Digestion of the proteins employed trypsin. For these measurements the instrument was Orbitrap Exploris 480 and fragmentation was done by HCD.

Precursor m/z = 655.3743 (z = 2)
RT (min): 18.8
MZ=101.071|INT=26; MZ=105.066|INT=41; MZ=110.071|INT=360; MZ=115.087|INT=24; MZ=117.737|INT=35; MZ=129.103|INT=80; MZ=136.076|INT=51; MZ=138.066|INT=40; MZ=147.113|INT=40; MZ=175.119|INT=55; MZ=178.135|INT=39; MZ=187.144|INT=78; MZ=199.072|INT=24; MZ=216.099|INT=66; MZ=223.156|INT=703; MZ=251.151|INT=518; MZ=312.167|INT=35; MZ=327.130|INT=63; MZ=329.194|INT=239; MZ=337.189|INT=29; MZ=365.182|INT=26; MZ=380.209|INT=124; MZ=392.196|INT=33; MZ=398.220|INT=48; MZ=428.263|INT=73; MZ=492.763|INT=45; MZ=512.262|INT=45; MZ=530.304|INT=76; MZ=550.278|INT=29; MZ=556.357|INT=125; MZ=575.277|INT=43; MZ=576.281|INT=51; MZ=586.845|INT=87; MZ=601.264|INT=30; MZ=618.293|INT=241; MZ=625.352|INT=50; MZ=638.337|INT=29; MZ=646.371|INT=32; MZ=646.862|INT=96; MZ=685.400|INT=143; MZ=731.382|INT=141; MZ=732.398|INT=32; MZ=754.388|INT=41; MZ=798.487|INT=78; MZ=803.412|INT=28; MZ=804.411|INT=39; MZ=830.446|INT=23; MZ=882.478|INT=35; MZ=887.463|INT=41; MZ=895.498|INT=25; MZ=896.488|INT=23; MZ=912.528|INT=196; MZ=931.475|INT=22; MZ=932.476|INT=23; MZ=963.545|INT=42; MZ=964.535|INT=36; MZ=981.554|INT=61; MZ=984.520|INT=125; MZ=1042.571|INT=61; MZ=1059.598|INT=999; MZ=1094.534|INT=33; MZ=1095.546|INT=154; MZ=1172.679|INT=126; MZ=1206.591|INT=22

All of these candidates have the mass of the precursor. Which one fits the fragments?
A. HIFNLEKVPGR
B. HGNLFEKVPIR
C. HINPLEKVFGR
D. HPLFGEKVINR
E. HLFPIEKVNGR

A, peptide HIFNLEKVPGR.

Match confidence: confident, 99%
Peak annotations:
| m/z | ion |
|---|---|
| 1059.598 | y9 |
| 223.156 | a2 |
| 251.151 | b2 |
| 110.071 | immonium H |
| 329.194 | y3 |
| 912.528 | y8 |
| 685.400 | y6 |
| 1172.679 | y10 |
| 556.357 | y5 |
| 380.209 | b3-H2O |
| 646.862 | parent-NH3++ |
| 586.845 | y10++ |
| 798.487 | y7 |
| 530.304 | y9++ |
| 428.263 | y4 |
| 981.554 | b8 |
| 1042.571 | y9-NH3 |
| 175.119 | y1 |
| 625.352 | b5 |
| 398.220 | b3 |
| 512.262 | b4 |
| 963.545 | b8-H2O |
| 754.388 | b6 |
| 964.535 | b8-NH3 |
| 312.167 | y3-NH3 |
| 882.478 | b7 |
| 646.371 | parent-H2O++ |
| 895.498 | y8-NH3 |